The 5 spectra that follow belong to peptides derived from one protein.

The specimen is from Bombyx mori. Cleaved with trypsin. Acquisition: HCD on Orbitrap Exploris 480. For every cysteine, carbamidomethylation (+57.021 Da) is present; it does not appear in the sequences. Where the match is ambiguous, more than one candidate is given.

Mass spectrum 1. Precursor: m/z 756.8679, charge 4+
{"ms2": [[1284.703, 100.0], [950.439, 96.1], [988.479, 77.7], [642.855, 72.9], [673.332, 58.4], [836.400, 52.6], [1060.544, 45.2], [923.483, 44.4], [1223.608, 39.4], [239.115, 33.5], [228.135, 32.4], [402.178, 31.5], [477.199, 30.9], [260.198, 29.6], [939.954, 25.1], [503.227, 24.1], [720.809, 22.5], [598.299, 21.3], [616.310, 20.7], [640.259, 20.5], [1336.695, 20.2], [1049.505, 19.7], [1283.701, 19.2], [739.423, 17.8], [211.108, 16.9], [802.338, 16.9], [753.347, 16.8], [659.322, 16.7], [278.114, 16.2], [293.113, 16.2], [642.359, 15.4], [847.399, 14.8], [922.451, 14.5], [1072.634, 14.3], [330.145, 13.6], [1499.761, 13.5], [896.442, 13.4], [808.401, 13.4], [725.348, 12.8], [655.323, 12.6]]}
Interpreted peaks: y2 +LK (260.20) | y8 (923.48) | y9 +H (1060.54) | y10 +Y (1223.61) | y11 +L (1336.70) | y12 +Y (1499.76) | y14²⁺ +YE (896.44) | y15²⁺ +S (939.95) | y16²⁺ +P (988.48) | y16³⁺ (659.32) | b2 +TH (239.12) | b3 +Y (402.18) | b4 +T (503.23) | b5 +L (616.31) | b6 +G (673.33) | b7 +Y (836.40) | b8 +N (950.44) | b9 +V (1049.51) | b5-H2O (598.30) | b6-H2O (655.32) | a7 (808.40) | a8 (922.45) | internal YN (278.11) | internal YE (293.11) | internal PSYE (477.20) | internal PSYEY (640.26) | internal PSYEYL (753.35)
Possible sequences: {"THYTLGYNVPSYEYLYHSGNEYLLK": "99%"}

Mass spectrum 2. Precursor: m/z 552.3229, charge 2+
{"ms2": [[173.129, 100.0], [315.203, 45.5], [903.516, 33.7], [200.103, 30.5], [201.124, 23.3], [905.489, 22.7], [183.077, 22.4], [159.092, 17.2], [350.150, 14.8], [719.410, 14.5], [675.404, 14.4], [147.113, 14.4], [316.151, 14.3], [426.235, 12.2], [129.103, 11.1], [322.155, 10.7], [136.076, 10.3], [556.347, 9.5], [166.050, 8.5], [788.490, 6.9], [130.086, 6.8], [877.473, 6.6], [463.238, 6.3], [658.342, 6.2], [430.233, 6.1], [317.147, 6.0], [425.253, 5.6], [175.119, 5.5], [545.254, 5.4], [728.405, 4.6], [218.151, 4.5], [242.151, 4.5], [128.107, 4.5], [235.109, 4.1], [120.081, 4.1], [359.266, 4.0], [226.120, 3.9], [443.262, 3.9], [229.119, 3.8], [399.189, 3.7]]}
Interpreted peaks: y1 +K (147.11) | y3 +LV (359.27) | y6 +STQ (675.40) | y7 +I (788.49) | y8 +D (903.52) | b2 +TV (201.12) | b3 +D (316.15) | y1-H2O (129.10) | y1-NH3 (130.09) | a2 (173.13) | internal DI (229.12) | internal QL (242.15) | internal STQ (317.15) | internal ISTQ (430.23)
Possible sequences: {"TVDISTQLVK": "90%"}
Probably mixed in: AQWYLQPAK (2+), giving b2 (200.10) | y2 (218.15) | y3 (315.20) | y4 (443.26) | y5 (556.35) | y6 (719.41) | y7 (905.49)

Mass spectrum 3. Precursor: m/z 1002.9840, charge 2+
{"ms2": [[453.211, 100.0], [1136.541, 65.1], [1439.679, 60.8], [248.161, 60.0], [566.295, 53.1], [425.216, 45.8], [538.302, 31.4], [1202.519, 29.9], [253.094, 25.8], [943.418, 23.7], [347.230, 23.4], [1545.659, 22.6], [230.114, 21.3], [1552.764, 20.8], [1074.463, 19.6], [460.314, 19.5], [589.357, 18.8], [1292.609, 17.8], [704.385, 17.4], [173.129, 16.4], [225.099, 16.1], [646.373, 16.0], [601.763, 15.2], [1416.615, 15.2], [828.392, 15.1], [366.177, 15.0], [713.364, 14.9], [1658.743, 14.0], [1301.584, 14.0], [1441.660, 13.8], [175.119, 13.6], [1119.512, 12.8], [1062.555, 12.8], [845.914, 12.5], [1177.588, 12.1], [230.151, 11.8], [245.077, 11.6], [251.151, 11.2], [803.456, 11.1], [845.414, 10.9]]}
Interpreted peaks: y2 +TK (248.16) | y3 +V (347.23) | y4 +L (460.31) | y5 +E (589.36) | y6 +D (704.39) | y7 +V (803.46) | y9 +MQ (1062.56) | y10 +D (1177.59) | y11 +D (1292.61) | y12 +F (1439.68) | y13 +I (1552.76) | y14²⁺ +H (845.41) | b4 (453.21) | b5 +I (566.30) | b6 +F (713.36) | b7 +D (828.39) | b8 +D (943.42) | b9 +M (1074.46) | b10 +Q (1202.52) | b10²⁺ (601.76) | b11 +V (1301.58) | b12 +D (1416.62) | b13 +E (1545.66) | b14 +L (1658.74) | y2-H2O (230.15) | a2 (173.13) | a4 (425.22) | a5 (538.30) | internal DH-CO (225.10) | internal DE (245.08) | internal HI (251.15) | internal DH (253.09) | internal IDH (366.18) | y14²⁺ M+1 (845.91)
Possible sequences: {"SIDHIFDDMQVDELVTK": "99%"}

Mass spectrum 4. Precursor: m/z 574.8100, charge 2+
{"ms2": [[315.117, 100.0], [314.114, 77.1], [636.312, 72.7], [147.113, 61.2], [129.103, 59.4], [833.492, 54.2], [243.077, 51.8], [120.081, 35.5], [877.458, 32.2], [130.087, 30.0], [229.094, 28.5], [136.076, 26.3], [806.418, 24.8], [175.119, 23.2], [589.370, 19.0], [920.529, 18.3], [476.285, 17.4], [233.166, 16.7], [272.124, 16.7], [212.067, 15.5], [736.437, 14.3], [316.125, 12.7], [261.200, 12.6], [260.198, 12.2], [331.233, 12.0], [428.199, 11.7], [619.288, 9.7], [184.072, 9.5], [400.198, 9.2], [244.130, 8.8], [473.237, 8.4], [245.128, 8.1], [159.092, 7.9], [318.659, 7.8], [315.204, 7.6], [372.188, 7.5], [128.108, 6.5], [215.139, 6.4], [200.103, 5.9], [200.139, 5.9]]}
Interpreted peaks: y1 +R (175.12) | y4 +TVT (476.29) | y5 +L (589.37) | y6 +F (736.44) | y7 +P (833.49) | y8 +S (920.53) | b2 +NN (229.09) | b3 +S (316.13) | b2-NH3 (212.07) | immonium F (120.08)
Possible sequences: {"NNSPFLTVTR": "99%"}

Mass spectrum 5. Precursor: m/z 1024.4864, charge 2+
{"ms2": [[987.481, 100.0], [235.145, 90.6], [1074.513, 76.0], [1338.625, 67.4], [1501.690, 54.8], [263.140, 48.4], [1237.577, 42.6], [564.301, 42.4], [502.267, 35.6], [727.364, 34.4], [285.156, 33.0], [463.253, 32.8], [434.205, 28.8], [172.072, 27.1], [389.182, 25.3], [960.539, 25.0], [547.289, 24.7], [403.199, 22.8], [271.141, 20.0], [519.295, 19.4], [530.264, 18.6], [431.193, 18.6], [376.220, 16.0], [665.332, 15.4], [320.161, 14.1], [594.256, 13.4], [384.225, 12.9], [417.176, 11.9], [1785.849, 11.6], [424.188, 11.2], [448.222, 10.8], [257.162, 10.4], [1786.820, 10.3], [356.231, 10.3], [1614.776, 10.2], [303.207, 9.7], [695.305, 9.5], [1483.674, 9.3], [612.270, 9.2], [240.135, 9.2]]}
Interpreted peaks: y3 +TQK (376.22) | y4 +S (463.25) | y5 +T (564.30) | y6 +Y (727.36) | y8 +PY (987.48) | y9 +S (1074.51) | y10 +Y (1237.58) | y11 +T (1338.63) | y12 +Y (1501.69) | y13 +L (1614.78) | y15 +GN (1785.85) | b2 +YV (263.14) | b3 +G (320.16) | b4 +N (434.21) | b5 +L (547.29) | y2-H2O (257.16) | y12-H2O (1483.67) | b4-NH3 (417.18) | b5-NH3 (530.26) | a2 (235.15) | a5 (519.30) | internal GN (172.07) | internal VGN (271.14) | internal GNL (285.16) | internal VGNL (384.23) | internal PYY (424.19) | internal GNLY (448.22) | internal PYYTS (612.27)
Possible sequences: {"YVGNLYTYSPYYTSTQK": "99%"}

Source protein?
Dolichyl-diphosphooligosaccharide--protein glycosyltransferase subunit 1 (A0A8R1WP08).

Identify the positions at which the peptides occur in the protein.
TVDISTQLVK (43-52), YVGNLYTYSPYYTSTQK (154-170), NNSPFLTVTR (218-227), THYTLGYNVPSYEYLYHSGNEYLLK (326-350), SIDHIFDDMQVDELVTK (353-369).

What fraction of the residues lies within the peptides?
Coverage: 79 of 468 residues, 17%.